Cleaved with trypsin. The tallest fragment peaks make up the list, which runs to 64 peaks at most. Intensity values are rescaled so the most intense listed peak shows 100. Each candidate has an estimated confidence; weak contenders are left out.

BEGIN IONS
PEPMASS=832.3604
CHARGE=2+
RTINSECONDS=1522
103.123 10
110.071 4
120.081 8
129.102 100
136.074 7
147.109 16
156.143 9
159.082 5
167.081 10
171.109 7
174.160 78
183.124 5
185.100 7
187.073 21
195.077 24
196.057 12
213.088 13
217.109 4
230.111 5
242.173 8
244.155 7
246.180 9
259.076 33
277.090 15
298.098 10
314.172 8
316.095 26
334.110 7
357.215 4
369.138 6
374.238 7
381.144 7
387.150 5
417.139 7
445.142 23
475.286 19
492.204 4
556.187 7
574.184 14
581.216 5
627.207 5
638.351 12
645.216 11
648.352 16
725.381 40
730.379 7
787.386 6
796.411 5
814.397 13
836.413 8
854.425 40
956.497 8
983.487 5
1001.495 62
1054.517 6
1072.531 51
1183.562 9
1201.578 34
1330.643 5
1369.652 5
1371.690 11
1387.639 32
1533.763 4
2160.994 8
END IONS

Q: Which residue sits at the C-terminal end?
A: The residue is lysine (K).

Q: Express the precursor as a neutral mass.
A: 1662.706 Da, calculated as (m/z − 1.00728) × 2.

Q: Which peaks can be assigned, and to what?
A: y2 at 246.180 | y3 at 374.238 | y4 at 475.286 | y5 at 638.351 | y6 at 725.381 | y7 at 854.425 | y8 at 1001.495 | y9 at 1072.531 | y10 at 1201.578 | y12 at 1387.639 | b2 at 277.090 | b3 at 334.110 | y1-H2O at 129.102 | y3-NH3 at 357.215 | y7-H2O at 836.413 | y8-H2O at 983.487 | y9-H2O at 1054.517 | y10-H2O at 1183.562 | b2-CH4SO at 213.088 | b2-H2O at 259.076 | b3-H2O at 316.095 | b4-H2O at 445.142 | b5-H2O at 574.184 | b6-H2O at 645.216 | int. GE at 187.073 | int. GEEA at 387.150 | imm. F at 120.081 | imm. Y at 136.074

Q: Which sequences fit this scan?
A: EM(+15.99)GEEAFESYTQVK, 99%

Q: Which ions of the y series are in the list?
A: y2, y3, y4, y5, y6, y7, y8, y9, y10 and y12.

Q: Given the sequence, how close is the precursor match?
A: The calculated value is m/z 832.3614, and the resulting error is -1.2 ppm.

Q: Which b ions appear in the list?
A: b2 and b3.

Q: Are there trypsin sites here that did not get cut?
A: Count: 0.